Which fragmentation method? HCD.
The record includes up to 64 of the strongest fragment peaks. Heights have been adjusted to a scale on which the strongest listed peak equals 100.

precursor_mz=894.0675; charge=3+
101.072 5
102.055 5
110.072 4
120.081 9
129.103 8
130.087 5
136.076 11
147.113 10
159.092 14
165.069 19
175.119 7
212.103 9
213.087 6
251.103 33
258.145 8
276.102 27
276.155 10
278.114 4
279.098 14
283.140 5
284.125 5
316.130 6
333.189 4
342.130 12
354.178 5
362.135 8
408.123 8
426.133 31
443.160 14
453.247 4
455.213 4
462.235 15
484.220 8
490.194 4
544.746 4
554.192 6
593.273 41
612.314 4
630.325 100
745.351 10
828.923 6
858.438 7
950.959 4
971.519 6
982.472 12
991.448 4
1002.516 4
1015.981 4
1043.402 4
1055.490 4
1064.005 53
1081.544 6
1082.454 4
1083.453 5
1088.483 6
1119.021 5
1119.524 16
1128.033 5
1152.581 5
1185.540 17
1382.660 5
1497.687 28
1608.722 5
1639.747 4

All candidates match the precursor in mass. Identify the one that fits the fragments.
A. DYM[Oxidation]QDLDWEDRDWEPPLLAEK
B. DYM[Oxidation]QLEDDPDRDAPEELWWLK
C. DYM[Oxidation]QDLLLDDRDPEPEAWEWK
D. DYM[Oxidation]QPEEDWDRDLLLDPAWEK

Answer: D
The counts of b and y ions that match are 7 for A, 6 for B, 8 for C and 14 for D.

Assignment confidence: very high, 99%
Peaks accounted for:
630.325 → y5
1064.005 → y17++
251.103 → a2
426.133 → b3
276.102 → int. M[Oxidation]Q
1119.524 → y18-NH3++
462.235 → y3
279.098 → b2
159.092 → imm(W)
136.076 → imm(Y)
147.113 → y1
745.351 → y6
276.155 → y2
484.220 → int. PAWE
408.123 → b3-H2O
129.103 → y1-H2O
362.135 → b3-CH4SO
258.145 → y2-H2O
858.438 → y7
554.192 → b4
213.087 → int. DP
828.923 → y13++
971.519 → y8
316.130 → int. WE
1128.033 → y18++
1119.021 → y18-H2O++
101.072 → imm(Q)
130.087 → y1-NH3
102.055 → imm(E)
284.125 → int. DPA
950.959 → y15++
490.194 → b4-CH4SO
1055.490 → y17-NH3++
612.314 → y5-H2O